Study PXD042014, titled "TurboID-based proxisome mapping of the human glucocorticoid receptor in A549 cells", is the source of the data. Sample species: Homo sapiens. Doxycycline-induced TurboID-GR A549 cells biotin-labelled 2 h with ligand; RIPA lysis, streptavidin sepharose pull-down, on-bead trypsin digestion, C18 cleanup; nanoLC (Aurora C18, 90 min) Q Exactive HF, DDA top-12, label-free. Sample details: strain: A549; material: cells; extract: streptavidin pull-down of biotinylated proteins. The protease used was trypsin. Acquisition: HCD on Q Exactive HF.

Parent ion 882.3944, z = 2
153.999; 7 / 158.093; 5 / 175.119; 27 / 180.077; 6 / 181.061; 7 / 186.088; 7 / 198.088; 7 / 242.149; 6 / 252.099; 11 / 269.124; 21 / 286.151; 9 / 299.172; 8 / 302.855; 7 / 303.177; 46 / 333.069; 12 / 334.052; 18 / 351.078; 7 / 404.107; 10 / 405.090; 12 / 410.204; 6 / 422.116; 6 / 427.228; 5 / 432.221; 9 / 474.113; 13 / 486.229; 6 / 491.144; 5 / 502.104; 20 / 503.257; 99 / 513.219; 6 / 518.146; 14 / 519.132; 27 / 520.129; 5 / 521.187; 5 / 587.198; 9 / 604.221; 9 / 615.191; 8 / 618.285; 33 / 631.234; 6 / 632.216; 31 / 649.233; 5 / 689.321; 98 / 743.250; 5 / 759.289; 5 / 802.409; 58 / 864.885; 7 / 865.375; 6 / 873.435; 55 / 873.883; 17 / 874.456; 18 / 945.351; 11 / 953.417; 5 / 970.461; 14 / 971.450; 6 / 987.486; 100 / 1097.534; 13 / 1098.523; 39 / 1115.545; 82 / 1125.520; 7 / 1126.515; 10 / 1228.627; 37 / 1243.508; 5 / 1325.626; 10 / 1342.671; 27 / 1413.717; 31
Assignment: QC[Cysteinyl]ANLQNAIADAEQR
Assignment confidence: 0.90
Molecular formula: C68H114N24O27S2
Monoisotopic mass: 1762.7727 Da
Share of listed intensity explained: 82%
Bonds covered: 13 of 14
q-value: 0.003
Protein: Keratin, type II cytoskeletal 5 (KRT5, P13647)
Protein positions: 406-420
Assigned peaks: y1-NH3 (158.093) | y1 (175.119) | internal-AN (186.088) | internal-LQ (242.149) | y2-NH3 (286.151) | internal-ANL (299.172) | y2 (303.177) | b2-H2O (333.069) | b2-NH3 (334.052) | b2 (351.078) | b3-H2O (404.107) | b3-NH3 (405.090) | b3 (422.116) | internal-ANLQ (427.228) | y3 (432.221) | y4-NH3 (486.229) | y4 (503.257) | b4-H2O (518.146) | b4-NH3 (519.132) | internal-C[Cysteinyl]ANL (521.187) | y5 (618.285) | b5-H2O (631.234) | b5-NH3 (632.216) | y6 (689.321) | b6-H2O (759.289) | y7 (802.409) | y8 (873.435) | p-NH3^2+ (873.883) | b8-NH3 (945.351) | y9-NH3 (970.461) | y9 (987.486) | y10-H2O (1097.534) | y10-NH3 (1098.523) | y10 (1115.545) | y11 (1228.627) | b11-H2O (1243.508) | y12 (1342.671) | y13 (1413.717)